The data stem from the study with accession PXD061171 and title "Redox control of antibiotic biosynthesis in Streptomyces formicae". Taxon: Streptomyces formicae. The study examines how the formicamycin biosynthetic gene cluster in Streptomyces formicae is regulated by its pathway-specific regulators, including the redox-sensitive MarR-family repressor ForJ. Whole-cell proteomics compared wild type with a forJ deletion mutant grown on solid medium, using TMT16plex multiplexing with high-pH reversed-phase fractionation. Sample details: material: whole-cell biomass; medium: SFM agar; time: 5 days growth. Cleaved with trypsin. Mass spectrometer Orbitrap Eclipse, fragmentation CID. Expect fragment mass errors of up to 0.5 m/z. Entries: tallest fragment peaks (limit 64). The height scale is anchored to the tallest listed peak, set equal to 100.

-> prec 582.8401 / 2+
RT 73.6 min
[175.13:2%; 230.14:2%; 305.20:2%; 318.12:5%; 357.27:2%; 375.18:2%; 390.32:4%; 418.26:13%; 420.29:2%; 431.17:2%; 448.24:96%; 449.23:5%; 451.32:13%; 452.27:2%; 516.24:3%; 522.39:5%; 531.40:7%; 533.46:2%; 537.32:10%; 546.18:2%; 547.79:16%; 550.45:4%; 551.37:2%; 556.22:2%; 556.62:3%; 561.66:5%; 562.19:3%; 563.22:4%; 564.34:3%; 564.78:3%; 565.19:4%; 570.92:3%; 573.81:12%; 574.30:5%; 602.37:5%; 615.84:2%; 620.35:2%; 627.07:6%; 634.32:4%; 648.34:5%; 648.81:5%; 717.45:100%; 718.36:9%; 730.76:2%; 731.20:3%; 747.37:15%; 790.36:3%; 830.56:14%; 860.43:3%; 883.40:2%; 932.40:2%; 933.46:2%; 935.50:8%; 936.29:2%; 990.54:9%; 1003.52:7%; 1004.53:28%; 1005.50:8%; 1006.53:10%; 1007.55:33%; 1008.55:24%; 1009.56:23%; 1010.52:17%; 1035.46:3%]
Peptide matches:
#1 [+304.2071]-LLADIC[+57.0215]R, 99%
Modifications: a TMTpro tag on the N-terminus and carbamidomethylation on C6
Calculated mass: 1163.6657 Da
Explained intensity: 50%
Backbone bonds with an ion: 6 of 6
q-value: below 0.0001
Source protein: Beta sliding clamp (KY5_4063, A0A291QBJ8)
Protein positions: 73-79
Species: Streptomyces formicae
Order taken from the database: none
Ion assignments: 717.45 = b4, 448.24 = y3, 747.37 = y6, 830.56 = b5, 418.26 = b1, 573.81 = parent-H2O++, 990.54 = b6, 718.36 = b4 M+1, 531.40 = b2, 602.37 = b3, 449.23 = y3 M+1, 390.32 = a1, 563.22 = y4, 634.32 = y5, 175.13 = y1, 431.17 = y3-NH3, 546.18 = y4-NH3